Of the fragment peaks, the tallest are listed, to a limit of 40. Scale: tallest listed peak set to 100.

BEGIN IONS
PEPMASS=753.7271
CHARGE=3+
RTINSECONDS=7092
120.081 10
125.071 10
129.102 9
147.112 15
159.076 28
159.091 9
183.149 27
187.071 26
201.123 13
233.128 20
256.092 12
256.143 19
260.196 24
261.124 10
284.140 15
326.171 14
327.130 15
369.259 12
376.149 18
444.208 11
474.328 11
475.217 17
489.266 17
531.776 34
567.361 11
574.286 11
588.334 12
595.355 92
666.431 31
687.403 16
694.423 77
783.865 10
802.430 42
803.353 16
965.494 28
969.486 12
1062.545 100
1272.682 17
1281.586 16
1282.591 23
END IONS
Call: GESAVLETVTPIPYDVVNDLK
Est. probability: 99%
Formula: C101H163N23O35 | Error: -3.9 ppm | Explained intensity: 56% | Bond coverage: 11 of 20 | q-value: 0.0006 | Protein match: 60S ribosomal protein L21 (AXG93_3893s1150, A0A176WA97) | Organism: Marchantia polymorpha | Residues whose order the peaks leave open: G1-E2, S3-V5, L6-T10, P11-I12, N18-D19
Peak assignments: 147.11 y1; 260.20 y2; 489.27 y4; 588.33 y5; 687.40 y6; 802.43 y7; 965.49 y8; 1062.55 y9; 531.78 y9++; 1272.68 y11; 187.07 b2; 444.21 b5; 129.10 y1-H2O; 256.09 b3-H2O; 327.13 b4-H2O; 969.49 b10-H2O; 159.08 a2; 201.12 int. TV; 233.13 int. PY-CO; 261.12 int. PY; 376.15 int. PYD; 475.22 int. PYDV; 574.29 int. PYDVV

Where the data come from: Derived from Marchantia polymorpha. The protease used was trypsin. Measured on Orbitrap Exploris 480 (HCD).